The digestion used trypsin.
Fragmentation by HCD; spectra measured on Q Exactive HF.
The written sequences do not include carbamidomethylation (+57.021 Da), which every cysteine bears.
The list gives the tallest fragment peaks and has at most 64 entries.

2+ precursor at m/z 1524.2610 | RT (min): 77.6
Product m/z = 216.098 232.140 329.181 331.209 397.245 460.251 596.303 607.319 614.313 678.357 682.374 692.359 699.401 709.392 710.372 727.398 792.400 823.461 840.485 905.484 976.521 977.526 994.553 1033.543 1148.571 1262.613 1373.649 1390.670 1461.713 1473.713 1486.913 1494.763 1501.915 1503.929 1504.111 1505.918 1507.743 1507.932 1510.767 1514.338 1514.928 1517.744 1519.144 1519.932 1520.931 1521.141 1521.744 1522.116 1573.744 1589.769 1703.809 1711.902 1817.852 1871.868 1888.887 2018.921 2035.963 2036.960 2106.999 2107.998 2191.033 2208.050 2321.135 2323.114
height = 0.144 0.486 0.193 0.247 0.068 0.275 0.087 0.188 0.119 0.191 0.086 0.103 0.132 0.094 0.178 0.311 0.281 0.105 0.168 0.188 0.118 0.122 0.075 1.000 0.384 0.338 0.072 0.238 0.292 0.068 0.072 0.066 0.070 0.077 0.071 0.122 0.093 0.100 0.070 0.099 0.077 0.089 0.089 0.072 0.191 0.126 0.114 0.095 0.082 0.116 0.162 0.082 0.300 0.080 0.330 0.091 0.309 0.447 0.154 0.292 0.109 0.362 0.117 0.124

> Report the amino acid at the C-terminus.
R, arginine.

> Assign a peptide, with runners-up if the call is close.
1. TNLLDGLITAFANNQAQNN[Deamidated]GALNAFEVGR (prob. 99%)

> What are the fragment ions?
232.140 y2 +GR; 331.209 y3 +V; 460.251 y4 +E; 607.319 y5 +F; 678.357 y6 +A; 792.400 y7 +N; 905.484 y8 +L; 976.521 y9 +A; 1033.543 y10 +G; 1148.571 y11 +N[Deamidated]; 1262.613 y12 +N; 1390.670 y13 +Q; 1461.713 y14 +A; 1589.769 y15 +Q; 1703.809 y16 +N; 1817.852 y17 +N; 1888.887 y18 +A; 2035.963 y19 +F; 2106.999 y20 +A; 2208.050 y21 +T; 2321.135 y22 +I; 216.098 b2 +TN; 329.181 b3 +L; 614.313 b6 +LDG; 727.398 b7 +L; 840.485 b8 +I; 1373.649 y13-17; 1871.868 y18-17; 2018.921 y19-17; 2191.033 y21-17; 596.303 b6-18; 709.392 b7-18; 710.372 b7-17; 823.461 b8-17; 994.553 b10-18; 699.401 a7; 977.526 y9 isotope; 2036.960 y19 isotope; 2107.998 y20 isotope

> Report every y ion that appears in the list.
y2, y3, y4, y5, y6, y7, y8, y9, y10, y11, y12, y13, y14, y15, y16, y17, y18, y19, y20, y21 and y22.

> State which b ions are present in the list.
b2, b3, b6, b7 and b8.

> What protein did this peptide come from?
Phenylalanine--tRNA ligase beta subunit (pheT, P74296), residues 556 to 584.